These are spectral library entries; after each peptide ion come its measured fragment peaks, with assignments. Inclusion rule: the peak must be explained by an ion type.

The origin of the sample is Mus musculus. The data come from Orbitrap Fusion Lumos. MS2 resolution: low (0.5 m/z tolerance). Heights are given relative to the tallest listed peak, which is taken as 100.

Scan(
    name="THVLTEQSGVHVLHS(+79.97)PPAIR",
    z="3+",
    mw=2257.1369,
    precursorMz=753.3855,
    mz_array=np.array([1052.6,873.6,872.6,760.4,759.5,720.3,622.3,554.5,553.4,338.2,239.2,211.1,175.1]),
    intensity_array=np.array([11,15,23,14,23,9,17,35,89,63,100,12,17]),
    ion=["b10","y8-98 isotope","y8-98","y7-98 isotope","y7-98","y6","y6-98","y5 isotope","y5","b3","b2","a2","y1"]
)
Confidence: 0.99

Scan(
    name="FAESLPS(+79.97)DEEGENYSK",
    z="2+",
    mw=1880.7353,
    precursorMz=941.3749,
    mz_array=np.array([1236.5,1168.5,1167.4,1139.5,955.5,826.3,698.3,697.4,520.3,511.3,494.2,436.0,435.2,417.2,397.3,348.2,330.2,234.2,219.1,217.1,201.2,191.1,147.1,136.1]),
    intensity_array=np.array([71,45,100,20,18,25,13,34,12,27,14,11,32,38,13,40,24,27,71,24,30,56,20,20]),
    ion=["y11-98","b10-18 isotope","b10-18","y10-98","y8","y7","y6 isotope","y6","a5","y4","y4-17","b4 isotope","b4","b4-18","y3","b3","b3-18","y2","b2","y2-17","b2-18","a2","y1","imm. Y"]
)
Confidence: 0.99